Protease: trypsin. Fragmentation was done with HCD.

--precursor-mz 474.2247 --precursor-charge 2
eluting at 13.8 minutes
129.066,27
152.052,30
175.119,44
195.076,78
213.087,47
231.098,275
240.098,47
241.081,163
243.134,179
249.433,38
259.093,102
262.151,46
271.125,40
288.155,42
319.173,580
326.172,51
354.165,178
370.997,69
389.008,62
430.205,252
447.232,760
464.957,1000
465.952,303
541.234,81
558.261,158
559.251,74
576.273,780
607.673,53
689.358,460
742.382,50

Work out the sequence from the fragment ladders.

The precursor ion (m/z 474.2247, charge 2+) has a neutral mass of 946.435 Da.

The y ladder begins at 19.018 (water plus a proton) and is read from the C-terminus:
y1 175.119: +156.101 = R
y2 262.151: +87.032 = S
y3 319.173: +57.022 = G
y4 447.232: +128.059 = Q
y5 576.273: +129.041 = E
y6 689.358: +113.085 = L/I
Last y ion to whole peptide (MH+): 258.08 = possibly E + E

These steps get as far as [258.08]LEQGSR, leaving the gaps open. Any L could be I.

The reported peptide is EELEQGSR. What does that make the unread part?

258.08 = EE (calculated 258.085)
Whole peptide: calculated 946.436 Da, measured 946.435.

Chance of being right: 99%
Labelled peaks: 576.273 (y5); 447.232 (y4); 319.173 (y3); 689.358 (y6); 231.098 (a2); 430.205 (y4-17); 243.134 (EL internal); 354.165 (b3-18); 241.081 (b2-18); 558.261 (y5-18); 259.093 (b2); 559.251 (y5-17); 262.151 (y2); 175.119 (y1)